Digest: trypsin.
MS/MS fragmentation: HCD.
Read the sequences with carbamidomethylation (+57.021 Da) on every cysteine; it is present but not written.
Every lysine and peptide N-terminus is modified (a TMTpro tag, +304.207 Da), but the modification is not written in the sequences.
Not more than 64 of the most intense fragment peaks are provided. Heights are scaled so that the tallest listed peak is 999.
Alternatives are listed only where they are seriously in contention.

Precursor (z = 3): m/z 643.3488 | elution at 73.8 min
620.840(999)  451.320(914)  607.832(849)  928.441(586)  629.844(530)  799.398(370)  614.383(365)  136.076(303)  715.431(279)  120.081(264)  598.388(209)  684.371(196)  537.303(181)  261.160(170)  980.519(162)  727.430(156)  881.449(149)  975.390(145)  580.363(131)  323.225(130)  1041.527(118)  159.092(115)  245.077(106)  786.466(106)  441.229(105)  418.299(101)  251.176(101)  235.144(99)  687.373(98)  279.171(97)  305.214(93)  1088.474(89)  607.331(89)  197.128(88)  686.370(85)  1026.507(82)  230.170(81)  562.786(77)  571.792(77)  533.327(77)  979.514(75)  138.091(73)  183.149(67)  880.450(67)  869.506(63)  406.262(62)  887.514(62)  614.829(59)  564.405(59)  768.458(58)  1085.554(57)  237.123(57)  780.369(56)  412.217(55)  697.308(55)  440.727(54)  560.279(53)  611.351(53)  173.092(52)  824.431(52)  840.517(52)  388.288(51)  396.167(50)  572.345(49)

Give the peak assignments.
451.320 is y1; 928.441 is b5; 799.398 is b4; 614.383 is y2; 136.076 is immonium Y; 715.431 is y3; 120.081 is immonium F; 684.371 is b3; 537.303 is b2; 1041.527 is b6; 786.466 is y4; 687.373 is y9-H2O^2; 305.214 is cleaved tag; 869.506 is y5-H2O; 406.262 is b1; 887.514 is y5; 768.458 is y4-H2O

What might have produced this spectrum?
TMFDELTATYK
Confidence in the match: secure, 99%
Other possibilities: n/a

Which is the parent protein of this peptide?
Serine/threonine-protein phosphatase 2A 56 kDa regulatory subunit epsilon isoform (Ppp2r5e, Q61151), residues 420 to 430.